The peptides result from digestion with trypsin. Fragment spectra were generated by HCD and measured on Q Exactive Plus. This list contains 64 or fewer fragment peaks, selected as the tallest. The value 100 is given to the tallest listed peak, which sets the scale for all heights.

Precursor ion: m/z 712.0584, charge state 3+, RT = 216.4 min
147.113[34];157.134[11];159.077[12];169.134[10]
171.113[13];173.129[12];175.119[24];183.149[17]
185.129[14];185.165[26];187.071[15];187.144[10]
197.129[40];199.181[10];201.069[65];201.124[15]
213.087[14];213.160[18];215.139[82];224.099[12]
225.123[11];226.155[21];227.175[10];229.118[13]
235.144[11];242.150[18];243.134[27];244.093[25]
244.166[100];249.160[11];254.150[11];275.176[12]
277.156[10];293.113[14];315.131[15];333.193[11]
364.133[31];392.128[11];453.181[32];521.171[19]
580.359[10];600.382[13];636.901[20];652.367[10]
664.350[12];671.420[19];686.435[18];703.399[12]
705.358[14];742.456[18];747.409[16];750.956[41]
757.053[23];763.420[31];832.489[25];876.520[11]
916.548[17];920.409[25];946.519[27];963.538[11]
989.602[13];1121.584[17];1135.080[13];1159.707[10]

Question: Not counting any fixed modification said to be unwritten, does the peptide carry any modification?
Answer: Yes, it has N-ethylmaleimide on C3.

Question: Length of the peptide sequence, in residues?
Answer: 17 residues.

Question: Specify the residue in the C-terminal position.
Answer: Lysine [K].

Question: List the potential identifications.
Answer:
1. EIC[+125.0477]YEVLGLLDKYLIPK	99%

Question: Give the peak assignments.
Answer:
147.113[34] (y1);157.134[11] (?);159.077[12] (?);169.134[10] (?)
171.113[13] (?);173.129[12] (?);175.119[24] (?);183.149[17] (?)
185.129[14] (?);185.165[26] (?);187.071[15] (?);187.144[10] (?)
197.129[40] (?);199.181[10] (?);201.069[65] (?);201.124[15] (?)
213.087[14] (?);213.160[18] (?);215.139[82] (a2);224.099[12] (?)
225.123[11] (b2-H2O);226.155[21] (y2-H2O);227.175[10] (?);229.118[13] (?)
235.144[11] (?);242.150[18] (?);243.134[27] (b2);244.093[25] (?)
244.166[100] (y2);249.160[11] (?);254.150[11] (?);275.176[12] (?)
277.156[10] (?);293.113[14] (?);315.131[15] (?);333.193[11] (?)
364.133[31] (?);392.128[11] (?);453.181[32] (b3-H2O);521.171[19] (internal C[+125.0477]YE)
580.359[10] (y10^2);600.382[13] (?);636.901[20] (y11^2);652.367[10] (?)
664.350[12] (?);671.420[19] (?);686.435[18] (y12^2);703.399[12] (?)
705.358[14] (?);742.456[18] (?);747.409[16] (?);750.956[41] (y13^2)
757.053[23] (?);763.420[31] (?);832.489[25] (y14^2);876.520[11] (y7)
916.548[17] (?);920.409[25] (?);946.519[27] (y15^2);963.538[11] (?)
989.602[13] (y8);1121.584[17] (?);1135.080[13] (?);1159.707[10] (y10)

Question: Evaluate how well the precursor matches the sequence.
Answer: Theoretical m/z = 712.0550, thus error = +4.8 ppm.

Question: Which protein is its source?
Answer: 14-3-3 protein zeta (14-3-3zeta, P29310), residues 95 to 111 (shared; other genes: 1).